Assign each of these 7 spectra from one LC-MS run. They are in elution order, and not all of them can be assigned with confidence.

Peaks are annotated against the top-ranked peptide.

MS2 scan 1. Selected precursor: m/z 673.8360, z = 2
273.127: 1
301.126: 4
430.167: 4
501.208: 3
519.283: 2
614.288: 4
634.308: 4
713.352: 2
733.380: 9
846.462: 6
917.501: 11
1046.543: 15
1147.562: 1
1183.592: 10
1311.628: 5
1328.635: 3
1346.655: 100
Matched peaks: 273.127: a2 | 301.126: b2 | 430.167: b3 | 501.208: b4 | 519.283: y5 | 614.288: b5 | 634.308: y6 | 713.352: b6 | 733.380: y7 | 846.462: y8 | 917.501: y9 | 1046.543: y10 | 1183.592: y11 | 1346.655: precursor
Match: YHEAIVDLSSGR (confidence 99%)
Calculated mass: 1345.6626 Da
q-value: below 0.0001
Organism: Periconia digitata

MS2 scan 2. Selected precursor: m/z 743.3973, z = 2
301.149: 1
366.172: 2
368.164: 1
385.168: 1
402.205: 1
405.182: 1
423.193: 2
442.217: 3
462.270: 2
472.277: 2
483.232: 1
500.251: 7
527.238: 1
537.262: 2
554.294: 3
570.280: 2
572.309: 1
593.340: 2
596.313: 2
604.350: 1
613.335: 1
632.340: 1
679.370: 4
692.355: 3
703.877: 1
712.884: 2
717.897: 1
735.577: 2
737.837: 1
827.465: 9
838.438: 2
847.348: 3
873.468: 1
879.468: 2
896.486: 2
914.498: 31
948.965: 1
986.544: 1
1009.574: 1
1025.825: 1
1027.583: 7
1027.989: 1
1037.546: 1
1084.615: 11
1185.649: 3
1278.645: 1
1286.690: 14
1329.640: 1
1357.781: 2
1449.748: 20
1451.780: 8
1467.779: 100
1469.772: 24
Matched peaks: 301.149: b3 | 385.168: b4-NH3 | 483.232: y4-NH3 | 500.251: y4 | 554.294: b6-H2O | 572.309: b6 | 593.340: y11^2 | 596.313: y5-NH3 | 613.335: y5 | 679.370: y13^2 | 827.465: y7 | 873.468: b9 | 896.486: y8-H2O | 914.498: y8 | 986.544: b10 | 1009.574: y9-H2O | 1027.583: y9 | 1084.615: y10 | 1185.649: y11 | 1286.690: y12
Match: QATTGISTLISHTR (confidence 99%)
Calculated mass: 1484.7947 Da
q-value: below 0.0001
Organism: Periconia digitata

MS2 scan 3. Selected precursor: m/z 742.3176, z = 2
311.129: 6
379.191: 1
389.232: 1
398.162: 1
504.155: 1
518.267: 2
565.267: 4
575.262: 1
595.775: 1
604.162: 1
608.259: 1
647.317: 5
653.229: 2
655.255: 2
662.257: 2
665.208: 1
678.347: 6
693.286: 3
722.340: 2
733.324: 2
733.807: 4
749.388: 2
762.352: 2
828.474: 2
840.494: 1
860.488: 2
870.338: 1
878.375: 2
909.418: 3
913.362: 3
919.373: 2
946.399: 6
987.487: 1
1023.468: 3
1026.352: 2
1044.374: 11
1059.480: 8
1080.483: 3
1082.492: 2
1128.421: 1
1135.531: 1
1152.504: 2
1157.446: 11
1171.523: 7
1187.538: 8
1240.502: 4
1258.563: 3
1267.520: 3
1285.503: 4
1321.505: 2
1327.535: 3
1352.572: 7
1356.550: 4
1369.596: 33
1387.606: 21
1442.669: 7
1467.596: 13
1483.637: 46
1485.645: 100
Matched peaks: 565.267: y5 | 678.347: y6 | 733.324: precursor-H2O^2 | 733.807: precursor-NH3^2 | 749.388: y7 | 909.418: y8 | 919.373: b9 | 1023.468: y9 | 1080.483: y10 | 1240.502: y11 | 1327.535: y12 | 1483.637: precursor
Match: VGSC(+57.02)GNC(+57.02)ALGDAFR (confidence 90%)
Calculated mass: 1482.6344 Da
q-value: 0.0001
Organism: Periconia digitata

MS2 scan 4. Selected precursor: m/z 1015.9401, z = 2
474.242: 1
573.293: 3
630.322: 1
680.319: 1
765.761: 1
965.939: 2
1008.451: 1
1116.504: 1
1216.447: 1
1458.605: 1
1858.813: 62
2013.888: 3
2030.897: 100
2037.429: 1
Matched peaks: 573.293: b6 | 630.322: b7 | 680.319: y6 | 1458.605: y14 | 1858.813: y18 | 2030.897: precursor
Match: TAPGFVGGNDGYTNYGTDPK (confidence 90%)
Calculated mass: 2029.9017 Da
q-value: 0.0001
Organism: Periconia digitata

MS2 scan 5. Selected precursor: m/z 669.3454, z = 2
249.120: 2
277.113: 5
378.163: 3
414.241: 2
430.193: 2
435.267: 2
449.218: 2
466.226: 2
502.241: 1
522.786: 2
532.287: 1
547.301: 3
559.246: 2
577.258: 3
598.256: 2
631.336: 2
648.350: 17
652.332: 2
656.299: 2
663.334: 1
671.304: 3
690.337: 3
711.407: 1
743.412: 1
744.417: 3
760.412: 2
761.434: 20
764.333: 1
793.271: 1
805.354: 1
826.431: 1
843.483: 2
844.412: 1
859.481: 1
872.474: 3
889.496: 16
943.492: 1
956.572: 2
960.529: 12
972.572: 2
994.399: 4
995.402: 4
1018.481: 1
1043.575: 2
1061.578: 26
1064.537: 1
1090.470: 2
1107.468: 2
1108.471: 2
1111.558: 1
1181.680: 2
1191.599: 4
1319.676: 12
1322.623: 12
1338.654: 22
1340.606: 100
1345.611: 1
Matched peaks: 249.120: a2 | 277.113: b2 | 378.163: b3 | 430.193: int. ETAQ | 522.786: y10-NH3^2 | 547.301: y5 | 559.246: b5-H2O | 577.258: b5 | 648.350: y6 | 690.337: b6 | 743.412: y7-H2O | 744.417: y7-NH3 | 761.434: y7 | 872.474: y8-NH3 | 889.496: y8 | 943.492: y9-NH3 | 960.529: y9 | 1043.575: y10-H2O | 1061.578: y10
Match: FETAQLTSDVVK (confidence 99%)
Calculated mass: 1336.6874 Da
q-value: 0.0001
Organism: Periconia digitata

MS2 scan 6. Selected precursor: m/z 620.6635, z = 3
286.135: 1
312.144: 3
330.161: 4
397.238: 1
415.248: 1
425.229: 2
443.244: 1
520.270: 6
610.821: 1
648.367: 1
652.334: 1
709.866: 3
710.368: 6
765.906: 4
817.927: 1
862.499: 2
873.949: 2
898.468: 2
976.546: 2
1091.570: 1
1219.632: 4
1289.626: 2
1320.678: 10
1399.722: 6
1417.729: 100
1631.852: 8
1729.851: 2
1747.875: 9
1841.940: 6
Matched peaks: 330.161: b3 | 443.244: b4 | 520.270: y4 | 648.367: y5 | 652.334: y12-NH3^2 | 710.368: b14-H2O^2 | 765.906: y14^2 | 862.499: y7 | 873.949: y16^2 | 976.546: y8 | 1091.570: y9 | 1219.632: y11 | 1320.678: y12 | 1399.722: y13-H2O | 1417.729: y13 | 1631.852: y15 | 1729.851: y16-NH3
Match: IDTLPTGADNTLKPFEK (confidence 99%)
Calculated mass: 1858.9676 Da
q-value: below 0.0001
Organism: Periconia digitata

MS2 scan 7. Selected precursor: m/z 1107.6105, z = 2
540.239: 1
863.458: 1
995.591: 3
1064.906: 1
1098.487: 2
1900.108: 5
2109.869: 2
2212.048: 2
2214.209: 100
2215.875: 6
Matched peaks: 540.239: b5 | 863.458: b8 | 995.591: y9 | 1900.108: y17
Match: NEAPQPIIVQEPAAQQIIVR (confidence 60%)

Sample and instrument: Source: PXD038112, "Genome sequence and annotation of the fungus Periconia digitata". The sample was sourced from Periconia digitata. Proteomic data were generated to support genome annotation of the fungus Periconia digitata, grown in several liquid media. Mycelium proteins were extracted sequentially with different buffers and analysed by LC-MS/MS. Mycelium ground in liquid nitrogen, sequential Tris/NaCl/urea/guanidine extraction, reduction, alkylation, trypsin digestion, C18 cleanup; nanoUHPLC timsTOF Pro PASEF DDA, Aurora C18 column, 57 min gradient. Conditions of this sample: strain: Y3 (CNCM I-4278); material: mycelium. The proteins were cleaved with trypsin. Instrument: timsTOF Pro.